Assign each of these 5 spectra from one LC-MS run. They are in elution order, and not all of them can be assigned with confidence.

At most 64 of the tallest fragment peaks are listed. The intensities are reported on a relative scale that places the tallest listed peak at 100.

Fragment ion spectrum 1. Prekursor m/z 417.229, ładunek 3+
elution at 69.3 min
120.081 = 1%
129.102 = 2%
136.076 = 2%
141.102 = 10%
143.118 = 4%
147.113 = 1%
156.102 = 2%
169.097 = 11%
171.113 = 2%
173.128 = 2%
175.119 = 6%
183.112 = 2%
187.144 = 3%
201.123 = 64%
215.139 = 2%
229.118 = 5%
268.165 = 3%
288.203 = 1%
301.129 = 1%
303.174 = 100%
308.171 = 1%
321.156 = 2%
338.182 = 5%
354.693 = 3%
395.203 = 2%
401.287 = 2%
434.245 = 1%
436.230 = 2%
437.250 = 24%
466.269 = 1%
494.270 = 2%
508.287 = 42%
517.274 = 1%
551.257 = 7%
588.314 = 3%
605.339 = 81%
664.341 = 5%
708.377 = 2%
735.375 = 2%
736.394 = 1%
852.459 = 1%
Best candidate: no reliable match

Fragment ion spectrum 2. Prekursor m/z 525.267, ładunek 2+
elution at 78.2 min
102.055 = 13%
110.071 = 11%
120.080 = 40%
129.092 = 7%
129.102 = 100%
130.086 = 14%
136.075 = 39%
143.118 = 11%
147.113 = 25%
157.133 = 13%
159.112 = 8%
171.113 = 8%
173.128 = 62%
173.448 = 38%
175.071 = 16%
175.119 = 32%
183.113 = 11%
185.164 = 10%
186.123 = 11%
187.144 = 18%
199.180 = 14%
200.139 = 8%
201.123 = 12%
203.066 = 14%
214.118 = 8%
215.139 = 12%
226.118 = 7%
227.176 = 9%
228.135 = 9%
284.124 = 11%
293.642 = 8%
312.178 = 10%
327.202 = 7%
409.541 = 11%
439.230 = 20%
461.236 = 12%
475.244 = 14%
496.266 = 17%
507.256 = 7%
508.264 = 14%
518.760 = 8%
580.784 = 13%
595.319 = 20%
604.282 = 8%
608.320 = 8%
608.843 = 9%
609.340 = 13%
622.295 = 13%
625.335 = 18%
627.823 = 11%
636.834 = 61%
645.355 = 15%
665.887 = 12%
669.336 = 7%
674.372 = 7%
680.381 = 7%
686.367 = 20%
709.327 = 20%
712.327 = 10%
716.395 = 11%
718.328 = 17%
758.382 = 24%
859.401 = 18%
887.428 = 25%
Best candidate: unidentified

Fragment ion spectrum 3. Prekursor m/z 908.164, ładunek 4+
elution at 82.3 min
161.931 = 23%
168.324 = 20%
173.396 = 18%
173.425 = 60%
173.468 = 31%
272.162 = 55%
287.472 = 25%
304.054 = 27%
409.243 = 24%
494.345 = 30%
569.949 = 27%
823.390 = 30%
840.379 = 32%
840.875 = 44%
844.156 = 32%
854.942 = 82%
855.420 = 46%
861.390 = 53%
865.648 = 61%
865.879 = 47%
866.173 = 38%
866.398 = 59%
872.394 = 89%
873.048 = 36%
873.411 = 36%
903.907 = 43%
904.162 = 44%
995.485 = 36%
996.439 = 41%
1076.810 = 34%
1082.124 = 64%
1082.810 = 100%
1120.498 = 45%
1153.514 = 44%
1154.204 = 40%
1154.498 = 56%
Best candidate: unassigned

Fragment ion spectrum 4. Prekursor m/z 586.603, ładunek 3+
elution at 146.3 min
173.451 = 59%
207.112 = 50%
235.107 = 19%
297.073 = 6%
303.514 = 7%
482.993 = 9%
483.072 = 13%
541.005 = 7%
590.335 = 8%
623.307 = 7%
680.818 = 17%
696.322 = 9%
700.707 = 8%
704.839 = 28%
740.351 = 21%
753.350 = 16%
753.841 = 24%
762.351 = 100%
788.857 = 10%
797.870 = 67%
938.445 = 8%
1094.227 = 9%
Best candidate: unidentified

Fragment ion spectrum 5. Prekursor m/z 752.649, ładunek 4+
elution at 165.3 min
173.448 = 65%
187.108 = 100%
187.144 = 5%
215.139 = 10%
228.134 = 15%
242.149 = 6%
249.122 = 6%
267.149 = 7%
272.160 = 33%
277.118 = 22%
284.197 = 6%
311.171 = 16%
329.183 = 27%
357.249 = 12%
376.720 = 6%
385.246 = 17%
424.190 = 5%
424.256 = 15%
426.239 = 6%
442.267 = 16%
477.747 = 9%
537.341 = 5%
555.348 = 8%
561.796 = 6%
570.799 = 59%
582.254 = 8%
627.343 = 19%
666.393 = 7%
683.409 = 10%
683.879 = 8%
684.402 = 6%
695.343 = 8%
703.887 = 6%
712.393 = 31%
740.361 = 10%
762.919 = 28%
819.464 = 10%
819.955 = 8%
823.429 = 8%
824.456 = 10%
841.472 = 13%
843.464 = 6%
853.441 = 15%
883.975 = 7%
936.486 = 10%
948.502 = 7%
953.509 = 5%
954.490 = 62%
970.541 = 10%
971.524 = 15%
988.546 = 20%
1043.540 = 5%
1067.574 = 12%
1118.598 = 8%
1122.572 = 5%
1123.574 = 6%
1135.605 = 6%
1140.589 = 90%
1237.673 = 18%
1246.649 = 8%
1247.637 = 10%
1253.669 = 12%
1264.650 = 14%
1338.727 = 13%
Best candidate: unassigned

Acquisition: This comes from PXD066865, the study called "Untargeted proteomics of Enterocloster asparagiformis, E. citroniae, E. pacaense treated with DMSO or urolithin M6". Conditions of this sample: material: cell lysate; treatment: vehicle (DMSO); time: 4 h. Digestion of the proteins employed trypsin. Which instrument? Orbitrap Fusion.